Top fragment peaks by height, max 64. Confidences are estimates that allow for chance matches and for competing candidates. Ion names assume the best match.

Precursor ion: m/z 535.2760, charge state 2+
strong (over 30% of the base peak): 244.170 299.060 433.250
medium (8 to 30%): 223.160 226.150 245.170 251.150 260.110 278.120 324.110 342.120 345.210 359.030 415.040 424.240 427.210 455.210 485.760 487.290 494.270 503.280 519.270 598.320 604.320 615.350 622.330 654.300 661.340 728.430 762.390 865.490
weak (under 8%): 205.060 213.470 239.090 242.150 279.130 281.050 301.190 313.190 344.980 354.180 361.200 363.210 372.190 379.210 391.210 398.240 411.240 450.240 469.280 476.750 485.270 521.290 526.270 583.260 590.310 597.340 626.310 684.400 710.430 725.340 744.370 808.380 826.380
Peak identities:
* 242.150 = int LQ
* 244.170 = y2
* 251.150 = int HL
* 324.110 = b3-H2O
* 342.120 = b3
* 345.210 = y3
* 372.190 = int QAAT
* 379.210 = int HLQ
* 391.210 = b4-CH4SO
* 398.240 = y4-H2O
* 424.240 = y8-H2O(2+)
* 427.210 = a4
* 433.250 = y8(2+)
* 455.210 = b4
* 469.280 = y5-H2O
* 487.290 = y5
* 503.280 = precursor-CH4SO(2+)
* 519.270 = b5-CH4SO
* 526.270 = precursor-H2O(2+)
* 583.260 = b5
* 597.340 = y6-H2O
* 598.320 = y6-NH3
* 615.350 = y6
* 626.310 = a6
* 654.300 = b6
* 661.340 = b7-CH4SO
* 710.430 = y7-H2O
* 725.340 = b7
* 728.430 = y7
* 762.390 = b8-CH4SO
* 808.380 = b8-H2O
* 826.380 = b8
* 865.490 = y8
Candidate: GM(ox)HLQAATPK
P(correct): 99%
Chemical formula: C45H76N14O14S; Precursor mass error: -1.1 ppm; Bonds covered: 7 of 9; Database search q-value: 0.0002; Protein match: Ornithine transcarbamylase, mitochondrial (Otc, P00481); Residues: 212-221; Organism: Rattus norvegicus; Cleavage: one end was not made by the enzyme

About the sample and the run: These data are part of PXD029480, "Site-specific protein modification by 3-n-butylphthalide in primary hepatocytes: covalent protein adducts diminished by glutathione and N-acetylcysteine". Material from Rattus norvegicus was analysed. The study compares the hepatotoxicity of 3-n-butylphthalide and its major metabolites in primary human and rat hepatocytes, and maps covalent protein adducts formed by the reactive metabolite 3-OH-NBP. It also tests whether glutathione or N-acetylcysteine reduces these adducts. The single deposited run appears to be a control sample from rat hepatocytes. Protease used: trypsin. MS instrument: Q Exactive HF-X.